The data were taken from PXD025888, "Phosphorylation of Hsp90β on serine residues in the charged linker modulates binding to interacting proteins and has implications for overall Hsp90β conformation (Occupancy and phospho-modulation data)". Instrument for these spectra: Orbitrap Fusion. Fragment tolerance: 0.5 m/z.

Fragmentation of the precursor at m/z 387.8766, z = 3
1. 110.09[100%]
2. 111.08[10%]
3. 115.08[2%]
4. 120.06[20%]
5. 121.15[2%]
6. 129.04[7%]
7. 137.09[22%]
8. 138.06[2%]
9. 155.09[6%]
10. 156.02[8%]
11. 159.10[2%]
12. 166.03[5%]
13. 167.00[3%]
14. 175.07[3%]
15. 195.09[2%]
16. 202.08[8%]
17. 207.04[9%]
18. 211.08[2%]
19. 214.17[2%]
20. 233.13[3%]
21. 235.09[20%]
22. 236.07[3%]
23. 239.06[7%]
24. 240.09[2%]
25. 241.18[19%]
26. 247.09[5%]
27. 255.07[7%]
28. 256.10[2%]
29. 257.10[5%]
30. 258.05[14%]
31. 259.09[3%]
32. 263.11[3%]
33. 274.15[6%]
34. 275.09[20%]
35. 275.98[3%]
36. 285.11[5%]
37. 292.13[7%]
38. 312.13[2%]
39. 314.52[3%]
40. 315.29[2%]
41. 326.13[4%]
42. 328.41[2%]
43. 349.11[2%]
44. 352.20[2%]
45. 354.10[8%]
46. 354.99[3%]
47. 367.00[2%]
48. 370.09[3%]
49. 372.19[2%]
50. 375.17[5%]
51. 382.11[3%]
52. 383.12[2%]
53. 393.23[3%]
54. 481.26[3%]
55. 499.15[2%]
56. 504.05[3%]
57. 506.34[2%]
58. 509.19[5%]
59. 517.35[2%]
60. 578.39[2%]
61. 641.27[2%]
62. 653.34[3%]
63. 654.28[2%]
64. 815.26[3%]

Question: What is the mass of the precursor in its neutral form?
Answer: From (m/z − 1.00728) × 3 we get 1160.608 Da.

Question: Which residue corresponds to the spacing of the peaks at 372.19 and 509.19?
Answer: Between the peaks lies a gap of 137.00, matching histidine (H), for which the residue mass is 137.06.

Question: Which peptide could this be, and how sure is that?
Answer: HHPHFLTHK[Label:13C(6)15N(2)]
Probability correct: 0.99

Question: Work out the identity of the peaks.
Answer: Imm-H (110.09), Imm-F (120.06), y1-18 (137.09), y1 (155.09), a2 (247.09), b2-17 or y6-18^3+ (258.05), b2 (275.09), y2 (292.13), b3-18 (354.10), b3-18 isotope (354.99), b3 (372.19), y3-18 (375.17), y3 (393.23), y4 (506.34), b4 (509.19), y5 (653.34)

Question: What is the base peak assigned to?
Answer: That's Imm-H at m/z 110.09, in other words the immonium ion of histidine.

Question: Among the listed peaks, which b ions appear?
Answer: b2, b3 and b4.

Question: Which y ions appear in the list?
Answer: y1, y2, y3, y4 and y5.

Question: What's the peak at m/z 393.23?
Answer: At m/z 393.23: y3, corresponding to the last 3 residues (THK), charge 1+.